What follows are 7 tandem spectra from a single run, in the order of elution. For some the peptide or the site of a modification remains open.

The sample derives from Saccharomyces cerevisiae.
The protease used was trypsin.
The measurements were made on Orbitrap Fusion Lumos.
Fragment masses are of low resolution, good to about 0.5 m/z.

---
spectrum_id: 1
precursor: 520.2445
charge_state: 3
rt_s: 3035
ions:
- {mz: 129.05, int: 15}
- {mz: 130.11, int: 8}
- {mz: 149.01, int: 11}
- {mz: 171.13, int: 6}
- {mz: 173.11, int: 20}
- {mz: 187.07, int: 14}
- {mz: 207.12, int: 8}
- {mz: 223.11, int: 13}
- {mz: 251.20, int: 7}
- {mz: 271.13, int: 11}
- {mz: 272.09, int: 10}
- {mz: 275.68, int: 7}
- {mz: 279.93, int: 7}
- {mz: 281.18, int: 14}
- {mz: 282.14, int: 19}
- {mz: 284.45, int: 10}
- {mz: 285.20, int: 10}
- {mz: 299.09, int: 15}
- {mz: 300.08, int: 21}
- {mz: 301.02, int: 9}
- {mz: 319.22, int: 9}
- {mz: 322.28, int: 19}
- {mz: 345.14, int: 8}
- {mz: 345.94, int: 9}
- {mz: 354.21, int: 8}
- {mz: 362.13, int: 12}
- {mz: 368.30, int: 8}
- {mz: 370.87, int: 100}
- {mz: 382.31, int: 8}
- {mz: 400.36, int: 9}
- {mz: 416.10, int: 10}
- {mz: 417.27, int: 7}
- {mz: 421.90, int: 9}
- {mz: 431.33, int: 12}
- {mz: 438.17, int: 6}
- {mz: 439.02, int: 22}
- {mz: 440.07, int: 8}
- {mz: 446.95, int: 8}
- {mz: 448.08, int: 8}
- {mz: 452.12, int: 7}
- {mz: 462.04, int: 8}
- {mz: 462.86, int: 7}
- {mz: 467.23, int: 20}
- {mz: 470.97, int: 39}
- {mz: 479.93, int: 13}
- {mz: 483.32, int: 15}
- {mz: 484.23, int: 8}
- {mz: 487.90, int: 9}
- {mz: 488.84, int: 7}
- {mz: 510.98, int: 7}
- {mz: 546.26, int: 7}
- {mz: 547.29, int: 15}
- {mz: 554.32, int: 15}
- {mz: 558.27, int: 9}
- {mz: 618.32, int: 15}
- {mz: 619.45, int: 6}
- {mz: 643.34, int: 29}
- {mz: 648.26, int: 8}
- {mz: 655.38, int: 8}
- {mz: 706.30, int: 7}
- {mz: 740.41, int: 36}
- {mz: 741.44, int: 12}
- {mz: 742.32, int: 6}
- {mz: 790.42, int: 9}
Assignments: a1 at 129.05, b2 at 271.13, b3-H3PO4 at 354.21, y3-H2O at 382.31, y3 at 400.36, y8-H2O 2+ at 438.17, b3 at 452.12, b4-H3PO4 at 467.23, b8 2+ at 470.97, precursor-H3PO4 3+ at 487.90, y4 at 547.29, y10 2+ at 554.32, y5 at 618.32, y5 iso1 at 619.45, b5-H2O at 648.26, b6-H3PO4 at 655.38
Sequence: RNT(+79.97)ITSSTAM(+15.99)QPR 60%; alternatively RNTIT(+79.97)SSTAM(+15.99)QPR 15%; alternatively RNTITS(+79.97)STAM(+15.99)QPR 10%; alternatively RNTITSS(+79.97)TAM(+15.99)QPR 10%
The fragments leave the site open.
Protein match: Uncharacterized protein YEL043W (YEL043W, P32618)
Organism: Saccharomyces cerevisiae

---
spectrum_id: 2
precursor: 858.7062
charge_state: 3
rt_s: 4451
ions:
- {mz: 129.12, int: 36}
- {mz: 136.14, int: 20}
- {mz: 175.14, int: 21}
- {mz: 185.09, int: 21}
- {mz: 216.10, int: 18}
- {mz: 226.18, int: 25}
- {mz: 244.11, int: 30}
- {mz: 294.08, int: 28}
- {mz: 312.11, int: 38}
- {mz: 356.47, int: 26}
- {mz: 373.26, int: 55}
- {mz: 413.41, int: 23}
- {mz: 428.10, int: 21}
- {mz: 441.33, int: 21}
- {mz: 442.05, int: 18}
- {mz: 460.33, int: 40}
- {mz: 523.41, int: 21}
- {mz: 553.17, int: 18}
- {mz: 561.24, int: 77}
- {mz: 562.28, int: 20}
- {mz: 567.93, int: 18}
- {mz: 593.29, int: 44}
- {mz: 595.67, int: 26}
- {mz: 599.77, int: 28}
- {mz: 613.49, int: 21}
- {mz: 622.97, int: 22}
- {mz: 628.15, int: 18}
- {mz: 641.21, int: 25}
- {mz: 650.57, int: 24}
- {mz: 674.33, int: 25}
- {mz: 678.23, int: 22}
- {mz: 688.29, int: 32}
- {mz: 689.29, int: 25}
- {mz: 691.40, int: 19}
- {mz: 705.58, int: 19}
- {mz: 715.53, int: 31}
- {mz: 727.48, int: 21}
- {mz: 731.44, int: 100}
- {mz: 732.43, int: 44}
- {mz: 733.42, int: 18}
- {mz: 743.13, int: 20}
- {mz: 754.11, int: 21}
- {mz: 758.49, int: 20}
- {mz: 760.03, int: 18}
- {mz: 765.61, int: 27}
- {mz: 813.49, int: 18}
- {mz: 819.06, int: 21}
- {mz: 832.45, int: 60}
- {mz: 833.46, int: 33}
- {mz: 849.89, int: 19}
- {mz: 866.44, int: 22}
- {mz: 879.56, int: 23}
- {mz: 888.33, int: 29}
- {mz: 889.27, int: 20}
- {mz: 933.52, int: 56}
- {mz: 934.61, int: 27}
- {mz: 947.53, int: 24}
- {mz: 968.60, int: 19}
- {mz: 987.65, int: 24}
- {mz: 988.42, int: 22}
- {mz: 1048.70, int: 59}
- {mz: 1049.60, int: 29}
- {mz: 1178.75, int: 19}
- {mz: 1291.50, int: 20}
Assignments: y1 at 175.14, b2-NH3 at 226.18, y3 at 373.26, y4 at 460.33, y5 at 561.24, y5 iso1 at 562.28, b11-H3PO4 2+ at 593.29, b12-H3PO4 2+ at 650.57, y6 at 674.33, b6 at 688.29, y7 at 731.44, y7 iso1 at 732.43, y8 at 832.45, y8 iso1 at 833.46, b8 at 888.33, b8 iso1 at 889.27, y9 at 933.52, y9 iso1 at 934.61, y10 at 1048.70, y10 iso1 at 1049.60, y12 at 1291.50
Sequence: KNESNDAEVS(+79.97)ENEDTTGLTSPTR 95%
Modified residues: phosphorylation on S10
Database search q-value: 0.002
Protein match: Ubiquitin carboxyl-terminal hydrolase 2 (UBP2, Q01476)
Organism: Saccharomyces cerevisiae

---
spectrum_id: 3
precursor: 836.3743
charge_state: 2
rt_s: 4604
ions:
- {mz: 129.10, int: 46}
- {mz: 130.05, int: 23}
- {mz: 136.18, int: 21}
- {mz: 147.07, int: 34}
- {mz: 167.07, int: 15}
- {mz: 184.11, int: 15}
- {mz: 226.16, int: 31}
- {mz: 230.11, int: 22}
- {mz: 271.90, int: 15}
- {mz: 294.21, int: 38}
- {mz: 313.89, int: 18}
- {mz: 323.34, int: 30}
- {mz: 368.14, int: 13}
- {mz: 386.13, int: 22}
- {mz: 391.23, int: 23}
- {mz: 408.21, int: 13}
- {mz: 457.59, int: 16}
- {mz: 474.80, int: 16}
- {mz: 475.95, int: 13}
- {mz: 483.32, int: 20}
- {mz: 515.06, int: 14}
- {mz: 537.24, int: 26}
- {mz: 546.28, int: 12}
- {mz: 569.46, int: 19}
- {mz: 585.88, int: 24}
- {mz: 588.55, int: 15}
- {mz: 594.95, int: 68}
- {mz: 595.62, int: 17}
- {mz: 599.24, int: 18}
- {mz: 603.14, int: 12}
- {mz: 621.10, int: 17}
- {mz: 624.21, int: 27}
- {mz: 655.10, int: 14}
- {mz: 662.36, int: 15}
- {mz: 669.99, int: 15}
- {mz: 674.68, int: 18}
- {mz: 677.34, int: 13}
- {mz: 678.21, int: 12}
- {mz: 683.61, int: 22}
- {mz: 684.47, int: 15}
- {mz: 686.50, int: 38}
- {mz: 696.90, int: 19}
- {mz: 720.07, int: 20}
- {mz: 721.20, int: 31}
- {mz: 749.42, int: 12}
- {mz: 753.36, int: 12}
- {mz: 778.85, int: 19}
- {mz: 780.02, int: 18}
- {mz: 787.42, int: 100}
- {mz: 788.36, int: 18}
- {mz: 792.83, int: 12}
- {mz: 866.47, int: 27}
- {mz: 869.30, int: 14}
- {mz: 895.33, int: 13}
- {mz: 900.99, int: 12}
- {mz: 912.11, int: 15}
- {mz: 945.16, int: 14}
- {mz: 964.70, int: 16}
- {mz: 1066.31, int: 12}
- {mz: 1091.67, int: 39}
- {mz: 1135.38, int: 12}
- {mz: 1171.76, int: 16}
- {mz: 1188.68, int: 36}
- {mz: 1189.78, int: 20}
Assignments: y1-H2O at 129.10, y1 at 147.07, y2 at 294.21, b4-H3PO4 at 386.13, y3-NH3 at 391.23, y3 at 408.21, b5-H3PO4 at 483.32, y4 at 537.24, y9 2+ at 546.28, y10 2+ at 594.95, y5 at 624.21, y12-H3PO4 2+ at 686.50, y6 at 753.36, precursor-H3PO4 2+ at 787.42, y13 2+ at 792.83, y7 at 866.47, y9 at 1091.67, b10 at 1135.38, y10 at 1188.68, y10 iso1 at 1189.78
Sequence: SDNS(+79.97)PPKLESENFK 90%; alternatively S(+79.97)DNSPPKLESENFK 10%
The fragments leave the site open.
Modified residues: phosphorylation on S4
Protein match: Protein STE12 (STE12, P13574)
Organism: Saccharomyces cerevisiae

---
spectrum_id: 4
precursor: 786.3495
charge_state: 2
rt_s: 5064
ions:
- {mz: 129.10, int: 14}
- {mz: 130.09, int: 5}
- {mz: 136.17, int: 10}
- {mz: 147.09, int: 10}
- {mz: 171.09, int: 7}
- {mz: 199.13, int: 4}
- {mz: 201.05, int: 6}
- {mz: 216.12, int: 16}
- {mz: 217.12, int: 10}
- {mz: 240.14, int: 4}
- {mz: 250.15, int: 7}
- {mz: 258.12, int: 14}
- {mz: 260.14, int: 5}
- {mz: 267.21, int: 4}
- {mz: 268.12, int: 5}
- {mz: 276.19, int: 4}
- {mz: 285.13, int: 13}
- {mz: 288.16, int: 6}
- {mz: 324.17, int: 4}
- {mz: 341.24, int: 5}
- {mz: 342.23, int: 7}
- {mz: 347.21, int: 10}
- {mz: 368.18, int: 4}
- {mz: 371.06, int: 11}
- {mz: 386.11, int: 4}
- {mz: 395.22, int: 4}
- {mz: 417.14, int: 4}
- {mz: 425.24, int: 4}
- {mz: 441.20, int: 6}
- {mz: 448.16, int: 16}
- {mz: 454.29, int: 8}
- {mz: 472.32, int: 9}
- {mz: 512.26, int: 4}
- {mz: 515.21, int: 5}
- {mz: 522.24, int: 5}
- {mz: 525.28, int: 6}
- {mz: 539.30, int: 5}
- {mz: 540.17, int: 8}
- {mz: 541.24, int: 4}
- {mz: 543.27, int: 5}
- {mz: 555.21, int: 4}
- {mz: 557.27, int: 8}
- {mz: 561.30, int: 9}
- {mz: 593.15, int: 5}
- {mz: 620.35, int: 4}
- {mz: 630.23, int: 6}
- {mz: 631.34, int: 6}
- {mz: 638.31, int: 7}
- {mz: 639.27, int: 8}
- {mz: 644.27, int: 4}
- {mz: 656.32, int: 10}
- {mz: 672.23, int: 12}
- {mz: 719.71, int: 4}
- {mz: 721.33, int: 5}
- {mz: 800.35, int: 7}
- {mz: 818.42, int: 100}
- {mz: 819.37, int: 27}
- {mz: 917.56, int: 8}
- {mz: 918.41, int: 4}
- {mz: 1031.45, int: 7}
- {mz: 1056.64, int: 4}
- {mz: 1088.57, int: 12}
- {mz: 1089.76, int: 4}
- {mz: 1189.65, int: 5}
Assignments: y1-H2O at 129.10, y1 at 147.09, b2-NH3 at 199.13, b2 at 216.12, y2-H2O at 258.12, y2 at 276.19, b3-H3PO4 at 285.13, y3 at 347.21, b4-H3PO4 at 386.11, y4 at 448.16, y5-H2O at 543.27, b6-H3PO4 at 557.27, y5 at 561.30, b6-NH3 at 638.31, b7-H3PO4 at 656.32, y6 at 721.33, y7-H2O at 800.35, y7 at 818.42, y7 iso1 at 819.37, y8 at 917.56, y8 iso1 at 918.41, y9 at 1031.45, y10 at 1088.57, y10 iso1 at 1089.76, y11 at 1189.65
Sequence: TNS(+79.97)TGNVPC(+57.02)LTAEK 95%
Modified residues: phosphorylation on S3 and carbamidomethylation on C9
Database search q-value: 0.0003
Protein match: Activator of SKN7 protein 10 (ASK10, P48361)
Organism: Saccharomyces cerevisiae

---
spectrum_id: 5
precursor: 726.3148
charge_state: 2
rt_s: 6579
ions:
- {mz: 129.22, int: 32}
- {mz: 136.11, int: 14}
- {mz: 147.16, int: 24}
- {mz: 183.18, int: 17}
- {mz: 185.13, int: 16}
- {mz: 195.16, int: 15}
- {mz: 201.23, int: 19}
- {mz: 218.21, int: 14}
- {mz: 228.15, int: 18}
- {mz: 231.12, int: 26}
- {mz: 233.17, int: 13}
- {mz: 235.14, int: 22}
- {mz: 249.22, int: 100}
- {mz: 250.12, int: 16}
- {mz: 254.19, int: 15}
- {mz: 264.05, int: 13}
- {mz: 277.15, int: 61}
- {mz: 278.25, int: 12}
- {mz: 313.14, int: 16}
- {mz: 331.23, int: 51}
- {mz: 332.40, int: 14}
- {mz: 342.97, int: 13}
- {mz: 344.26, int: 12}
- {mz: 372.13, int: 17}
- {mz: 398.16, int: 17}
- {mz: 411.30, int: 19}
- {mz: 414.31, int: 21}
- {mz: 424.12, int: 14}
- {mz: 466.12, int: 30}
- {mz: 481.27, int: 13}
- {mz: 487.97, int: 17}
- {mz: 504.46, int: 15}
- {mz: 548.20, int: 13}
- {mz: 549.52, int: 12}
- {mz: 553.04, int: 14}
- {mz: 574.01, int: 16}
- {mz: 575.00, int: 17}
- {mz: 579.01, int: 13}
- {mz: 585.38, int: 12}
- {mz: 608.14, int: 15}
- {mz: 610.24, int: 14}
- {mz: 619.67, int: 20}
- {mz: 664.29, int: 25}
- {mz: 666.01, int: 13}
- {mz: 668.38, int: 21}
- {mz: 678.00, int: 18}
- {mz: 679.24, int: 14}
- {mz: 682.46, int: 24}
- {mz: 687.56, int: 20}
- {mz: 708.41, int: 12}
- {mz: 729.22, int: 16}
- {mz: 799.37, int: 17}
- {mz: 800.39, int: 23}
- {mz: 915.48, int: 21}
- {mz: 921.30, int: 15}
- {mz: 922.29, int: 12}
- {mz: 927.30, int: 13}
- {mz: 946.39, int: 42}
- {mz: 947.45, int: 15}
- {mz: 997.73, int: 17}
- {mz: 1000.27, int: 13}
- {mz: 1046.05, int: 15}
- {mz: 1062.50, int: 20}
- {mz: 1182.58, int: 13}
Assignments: y1-H2O at 129.22, y1 at 147.16, a2 at 249.22, b2 at 277.15, y3 at 331.23, y4-H3PO4 at 414.31, y7 at 800.39, y8 at 915.48, y9 at 1062.50
Sequence: EFIFDSNST(+79.97)PSK 80%; alternatively EFIFDSNS(+79.97)TPSK 10%; alternatively EFIFDSNSTPS(+79.97)K 5%
The fragments leave the site open.
Protein match: Uncharacterized protein YBR138C (YBR138C, P38277)
Organism: Saccharomyces cerevisiae

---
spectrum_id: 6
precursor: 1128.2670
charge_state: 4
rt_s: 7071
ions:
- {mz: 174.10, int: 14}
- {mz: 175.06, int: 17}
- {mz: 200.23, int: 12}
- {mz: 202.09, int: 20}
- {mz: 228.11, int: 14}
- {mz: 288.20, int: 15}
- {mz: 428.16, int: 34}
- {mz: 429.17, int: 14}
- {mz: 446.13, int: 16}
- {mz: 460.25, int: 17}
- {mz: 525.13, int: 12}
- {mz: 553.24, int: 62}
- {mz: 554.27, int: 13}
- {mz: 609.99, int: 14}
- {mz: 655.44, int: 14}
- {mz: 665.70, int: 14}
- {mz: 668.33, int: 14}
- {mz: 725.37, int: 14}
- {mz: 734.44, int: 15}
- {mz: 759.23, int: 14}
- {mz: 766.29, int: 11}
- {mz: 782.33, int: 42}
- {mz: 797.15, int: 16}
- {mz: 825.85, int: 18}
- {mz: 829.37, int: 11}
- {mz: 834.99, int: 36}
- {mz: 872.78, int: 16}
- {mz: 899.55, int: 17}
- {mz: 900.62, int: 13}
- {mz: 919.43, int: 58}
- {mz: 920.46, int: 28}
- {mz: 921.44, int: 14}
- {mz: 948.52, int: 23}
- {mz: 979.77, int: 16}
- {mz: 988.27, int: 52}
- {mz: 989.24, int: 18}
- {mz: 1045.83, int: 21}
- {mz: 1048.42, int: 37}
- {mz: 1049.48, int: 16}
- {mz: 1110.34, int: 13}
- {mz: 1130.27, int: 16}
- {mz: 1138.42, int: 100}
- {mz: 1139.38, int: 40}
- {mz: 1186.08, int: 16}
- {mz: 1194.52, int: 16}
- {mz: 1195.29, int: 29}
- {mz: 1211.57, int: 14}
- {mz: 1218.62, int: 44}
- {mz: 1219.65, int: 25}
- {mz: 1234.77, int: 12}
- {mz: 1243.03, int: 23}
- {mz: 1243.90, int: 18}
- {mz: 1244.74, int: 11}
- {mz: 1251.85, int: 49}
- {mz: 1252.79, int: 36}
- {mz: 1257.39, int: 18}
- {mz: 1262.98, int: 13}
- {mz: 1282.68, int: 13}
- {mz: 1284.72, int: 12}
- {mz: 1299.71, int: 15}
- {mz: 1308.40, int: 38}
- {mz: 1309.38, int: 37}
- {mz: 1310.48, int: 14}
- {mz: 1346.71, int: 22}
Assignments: b1 at 174.10, y1 at 175.06, b2 at 288.20, b4-H2O at 428.16, b4 at 446.13, y7 2+ at 460.25, y4 at 553.24, y4 iso1 at 554.27, y10 2+ at 609.99, b11 2+ at 655.44, y5 at 668.33, b7-H3PO4 or b13-H2O 2+ at 725.37, b13 2+ at 734.44, y19 3+ at 759.23, y6 at 782.33, b15 2+ or y21 3+ at 834.99, b17-H3PO4 2+ at 899.55, y7 at 919.43, y7 iso1 at 920.46, y16 2+ at 988.27, y8 at 1048.42, y8 iso1 at 1049.48, b10 or y20 2+ at 1194.52, y10 at 1218.62, y21 2+ at 1251.85, y22 2+ at 1308.40, y11 at 1346.71
Sequence: (+42.01)-MNTGIS(+79.97)PKQDDASNSNLLNIGQDHSLQYQGLEHNDSQYR 75%; alternatively (+42.01)-MNTGISPKQDDASNS(+79.97)NLLNIGQDHSLQYQGLEHNDSQYR 10%; alternatively (+42.01)-MNTGISPKQDDAS(+79.97)NSNLLNIGQDHSLQYQGLEHNDSQYR 10%
The fragments leave the site open.
Protein match: Intrastrand cross-link recognition protein (IXR1, P33417)
Organism: Saccharomyces cerevisiae

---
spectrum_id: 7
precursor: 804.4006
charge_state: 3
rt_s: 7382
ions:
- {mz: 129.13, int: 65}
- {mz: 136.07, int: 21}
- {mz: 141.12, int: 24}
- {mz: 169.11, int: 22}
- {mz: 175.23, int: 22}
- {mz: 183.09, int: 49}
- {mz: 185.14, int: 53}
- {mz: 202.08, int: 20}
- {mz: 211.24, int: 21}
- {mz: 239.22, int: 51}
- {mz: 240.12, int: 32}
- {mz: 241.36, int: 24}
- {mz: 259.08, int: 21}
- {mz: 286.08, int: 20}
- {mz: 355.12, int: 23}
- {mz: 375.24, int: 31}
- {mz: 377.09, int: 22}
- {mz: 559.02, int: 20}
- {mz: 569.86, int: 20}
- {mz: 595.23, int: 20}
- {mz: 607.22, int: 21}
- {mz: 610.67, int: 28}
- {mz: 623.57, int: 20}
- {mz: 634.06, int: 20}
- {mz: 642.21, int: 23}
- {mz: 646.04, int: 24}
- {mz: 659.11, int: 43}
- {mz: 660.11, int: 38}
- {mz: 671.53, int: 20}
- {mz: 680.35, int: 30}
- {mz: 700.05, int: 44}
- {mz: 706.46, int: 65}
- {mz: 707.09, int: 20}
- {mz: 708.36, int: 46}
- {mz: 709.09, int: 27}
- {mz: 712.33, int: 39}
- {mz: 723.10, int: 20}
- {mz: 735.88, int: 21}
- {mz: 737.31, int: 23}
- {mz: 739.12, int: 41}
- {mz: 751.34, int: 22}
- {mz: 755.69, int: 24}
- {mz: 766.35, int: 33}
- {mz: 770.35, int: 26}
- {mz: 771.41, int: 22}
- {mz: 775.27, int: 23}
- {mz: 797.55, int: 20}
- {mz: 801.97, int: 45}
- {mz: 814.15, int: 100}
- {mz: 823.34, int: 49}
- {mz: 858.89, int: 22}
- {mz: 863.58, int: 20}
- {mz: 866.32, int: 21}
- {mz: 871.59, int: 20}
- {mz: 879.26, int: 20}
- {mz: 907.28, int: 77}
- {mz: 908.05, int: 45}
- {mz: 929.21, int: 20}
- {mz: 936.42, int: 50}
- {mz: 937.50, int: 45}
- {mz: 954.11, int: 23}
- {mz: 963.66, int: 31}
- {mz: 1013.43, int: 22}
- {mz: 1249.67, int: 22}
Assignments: b2 2+ at 129.13, y1 at 175.23, b2-H2O at 239.22, b3-NH3 or y6 2+ at 355.12, y3 at 375.24, y6 at 708.36, y14-H3PO4 2+ at 801.97, y7 at 823.34, y15 2+ or y16-H3PO4 2+ at 907.28, y8 at 936.42, b11-H3PO4 at 1249.67
Sequence: QKDEPIWVS(+79.97)PSKIDFADLSR 80%; alternatively QKDEPIWVSPS(+79.97)KIDFADLSR 15%
The fragments leave the site open.
Protein match: Bud site selection protein 3 (BUD3, P25558)
Organism: Saccharomyces cerevisiae